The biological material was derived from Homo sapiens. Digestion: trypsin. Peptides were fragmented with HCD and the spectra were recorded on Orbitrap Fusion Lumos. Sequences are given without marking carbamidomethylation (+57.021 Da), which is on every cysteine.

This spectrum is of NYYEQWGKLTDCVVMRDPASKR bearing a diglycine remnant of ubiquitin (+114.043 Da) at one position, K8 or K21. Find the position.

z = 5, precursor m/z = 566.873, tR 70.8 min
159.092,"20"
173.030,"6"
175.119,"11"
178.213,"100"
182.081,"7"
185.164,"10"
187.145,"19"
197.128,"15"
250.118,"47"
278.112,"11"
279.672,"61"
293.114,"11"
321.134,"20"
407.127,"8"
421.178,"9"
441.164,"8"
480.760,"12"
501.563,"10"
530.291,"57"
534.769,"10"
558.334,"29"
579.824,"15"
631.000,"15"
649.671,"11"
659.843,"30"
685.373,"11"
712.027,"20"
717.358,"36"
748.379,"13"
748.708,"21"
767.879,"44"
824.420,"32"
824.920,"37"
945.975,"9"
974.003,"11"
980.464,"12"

K8 accounts for y5++ at 279.672, y9++ at 530.291 and y13++ at 767.879, which K21 cannot do. Assigned site K8: NYYEQWGK(gg)LTDCVVMRDPASKR.

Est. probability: 99%
Ion assignments:
159.092 → Imm-W
175.119 → y1
250.118 → a2
278.112 → b2
279.672 → y5++
293.114 → int. YE
480.760 → y8++
530.291 → y9++
558.334 → y5
579.824 → y10++
649.671 → y16+++
659.843 → y11++
717.358 → y12++
767.879 → y13++
824.420 → y14++
824.920 → y14++ isotope
974.003 → y16++